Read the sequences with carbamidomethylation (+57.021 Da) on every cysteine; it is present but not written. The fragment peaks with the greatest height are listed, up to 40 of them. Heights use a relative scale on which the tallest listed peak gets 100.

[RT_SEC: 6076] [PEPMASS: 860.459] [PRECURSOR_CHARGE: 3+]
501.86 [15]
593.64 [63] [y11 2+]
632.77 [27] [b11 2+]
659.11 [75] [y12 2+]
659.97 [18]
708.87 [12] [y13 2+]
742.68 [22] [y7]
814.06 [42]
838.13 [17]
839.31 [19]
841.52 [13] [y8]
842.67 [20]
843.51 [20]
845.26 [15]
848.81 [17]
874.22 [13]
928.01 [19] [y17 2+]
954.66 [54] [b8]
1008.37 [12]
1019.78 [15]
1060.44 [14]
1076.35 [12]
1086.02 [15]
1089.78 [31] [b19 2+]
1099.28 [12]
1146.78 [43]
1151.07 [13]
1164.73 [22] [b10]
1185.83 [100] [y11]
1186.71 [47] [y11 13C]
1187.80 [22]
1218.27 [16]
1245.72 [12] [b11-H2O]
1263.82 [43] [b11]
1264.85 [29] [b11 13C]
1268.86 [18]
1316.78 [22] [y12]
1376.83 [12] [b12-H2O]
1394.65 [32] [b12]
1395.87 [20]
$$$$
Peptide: YFSLSQLDPLVMPSCVVQLLAAK, probability 0.90
Theoretical neutral mass: 2578.3539 Da
Bonds covered: 8 of 22
Protein match: Uncharacterized protein (25N14.160, Q586K1)
Species: Trypanosoma brucei
Observed mass: 2578.355 Da

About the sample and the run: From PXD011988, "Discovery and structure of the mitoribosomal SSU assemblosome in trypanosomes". The sample material stems from Trypanosoma brucei brucei TREU927. Sample details: strain: TREU927; material: affinity-purified mitoribosomal small subunit assembly intermediate. The protease used was trypsin. Which instrument? LTQ Orbitrap Elite. Low-resolution MS/MS; allow 0.5 m/z on fragment masses.